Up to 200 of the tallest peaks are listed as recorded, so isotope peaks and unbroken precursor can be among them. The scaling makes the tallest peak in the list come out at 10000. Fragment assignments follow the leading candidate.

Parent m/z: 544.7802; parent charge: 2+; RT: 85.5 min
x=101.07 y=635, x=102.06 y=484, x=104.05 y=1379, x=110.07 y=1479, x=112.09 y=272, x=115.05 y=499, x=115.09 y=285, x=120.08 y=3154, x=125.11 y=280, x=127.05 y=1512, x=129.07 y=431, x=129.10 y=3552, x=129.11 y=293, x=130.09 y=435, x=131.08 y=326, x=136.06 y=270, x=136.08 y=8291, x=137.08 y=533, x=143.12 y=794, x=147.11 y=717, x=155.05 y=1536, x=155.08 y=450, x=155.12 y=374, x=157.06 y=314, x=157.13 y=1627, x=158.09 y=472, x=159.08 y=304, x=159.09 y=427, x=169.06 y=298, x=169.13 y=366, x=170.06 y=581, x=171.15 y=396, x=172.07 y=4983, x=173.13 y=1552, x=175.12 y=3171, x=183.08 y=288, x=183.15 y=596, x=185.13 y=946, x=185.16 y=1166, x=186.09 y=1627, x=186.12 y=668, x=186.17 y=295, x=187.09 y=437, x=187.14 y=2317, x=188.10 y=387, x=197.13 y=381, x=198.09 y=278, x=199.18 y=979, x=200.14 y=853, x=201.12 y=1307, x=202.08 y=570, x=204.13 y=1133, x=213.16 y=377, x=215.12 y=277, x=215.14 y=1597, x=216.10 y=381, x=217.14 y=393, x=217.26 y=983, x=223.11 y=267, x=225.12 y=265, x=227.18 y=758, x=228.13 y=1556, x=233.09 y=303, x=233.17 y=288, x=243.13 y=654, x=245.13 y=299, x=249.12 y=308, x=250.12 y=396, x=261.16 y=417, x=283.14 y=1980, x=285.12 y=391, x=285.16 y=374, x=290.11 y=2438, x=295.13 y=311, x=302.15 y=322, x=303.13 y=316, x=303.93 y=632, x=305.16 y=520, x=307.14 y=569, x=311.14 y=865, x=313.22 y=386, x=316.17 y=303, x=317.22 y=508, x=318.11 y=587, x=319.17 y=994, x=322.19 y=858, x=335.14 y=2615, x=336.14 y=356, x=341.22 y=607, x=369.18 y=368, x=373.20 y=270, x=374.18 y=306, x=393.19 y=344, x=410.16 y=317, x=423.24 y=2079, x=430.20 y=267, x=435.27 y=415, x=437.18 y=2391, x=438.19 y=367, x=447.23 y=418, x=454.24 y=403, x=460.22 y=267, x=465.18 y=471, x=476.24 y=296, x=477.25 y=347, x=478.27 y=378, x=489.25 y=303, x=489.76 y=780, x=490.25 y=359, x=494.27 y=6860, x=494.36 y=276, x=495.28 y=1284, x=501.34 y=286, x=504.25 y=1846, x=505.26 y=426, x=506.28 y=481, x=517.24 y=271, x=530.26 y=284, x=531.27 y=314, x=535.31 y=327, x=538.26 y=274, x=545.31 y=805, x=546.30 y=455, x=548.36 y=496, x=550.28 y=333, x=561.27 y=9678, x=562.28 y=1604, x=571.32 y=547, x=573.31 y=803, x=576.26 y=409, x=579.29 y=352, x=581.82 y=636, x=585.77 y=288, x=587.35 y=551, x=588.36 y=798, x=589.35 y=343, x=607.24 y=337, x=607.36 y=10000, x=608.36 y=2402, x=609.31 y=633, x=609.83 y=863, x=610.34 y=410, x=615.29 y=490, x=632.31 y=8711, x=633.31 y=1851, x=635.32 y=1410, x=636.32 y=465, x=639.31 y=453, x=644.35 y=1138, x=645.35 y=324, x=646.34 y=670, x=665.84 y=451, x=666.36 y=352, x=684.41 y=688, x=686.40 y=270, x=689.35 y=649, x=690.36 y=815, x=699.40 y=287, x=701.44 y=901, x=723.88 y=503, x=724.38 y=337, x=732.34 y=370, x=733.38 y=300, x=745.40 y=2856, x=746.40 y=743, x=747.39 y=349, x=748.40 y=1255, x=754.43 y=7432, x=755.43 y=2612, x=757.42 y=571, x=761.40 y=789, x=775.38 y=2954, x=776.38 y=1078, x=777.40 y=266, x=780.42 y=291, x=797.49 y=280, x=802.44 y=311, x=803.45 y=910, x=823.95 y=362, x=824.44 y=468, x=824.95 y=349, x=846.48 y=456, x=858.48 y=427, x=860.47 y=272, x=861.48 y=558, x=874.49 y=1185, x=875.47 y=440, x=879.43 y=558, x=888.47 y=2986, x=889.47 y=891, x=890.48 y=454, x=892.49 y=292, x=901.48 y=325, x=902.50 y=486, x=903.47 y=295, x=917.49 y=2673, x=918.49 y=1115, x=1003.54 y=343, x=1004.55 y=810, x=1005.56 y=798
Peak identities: {"112.09": "Imm-R-NH3", "120.08": "Imm-F", "129.11": "Imm-R", "136.08": "Imm-Y", "137.08": "Imm-Y M+1", "155.05": "b2-NH3", "158.09": "y1-NH3", "172.07": "b2", "175.12": "y1", "305.16": "y2-NH3", "307.14": "a3", "318.11": "b3-NH3", "322.19": "y2", "335.14": "b3", "336.14": "b3 M+1", "423.24": "y3", "465.18": "b4-NH3", "477.25": "y4-NH3", "494.27": "y4", "495.28": "y4 M+1", "589.35": "y5-H2O", "607.36": "y5", "608.36": "y5 M+1", "754.43": "y6", "755.43": "y6 M+1", "917.49": "y7"}
Match: GNYFLATFR
Estimated confidence: 99%
Lower-ranked matches: none in contention
Mods: none | Formula: C52H73N13O13 | Monoisotopic mass: 1087.5451 Da | Error: +0.7 ppm | Explained intensity: 32% | Organism: Mus musculus | Neutral mass: 1087.546 Da

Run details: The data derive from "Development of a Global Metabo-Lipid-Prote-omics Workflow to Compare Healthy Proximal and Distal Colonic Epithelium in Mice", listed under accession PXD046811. The sample derives from Mus musculus. The sample: genotype: wild type; health: healthy. Enzymatic digestion was performed using trypsin. Precursors were fragmented using HCD; instrument: Q Exactive HF-X.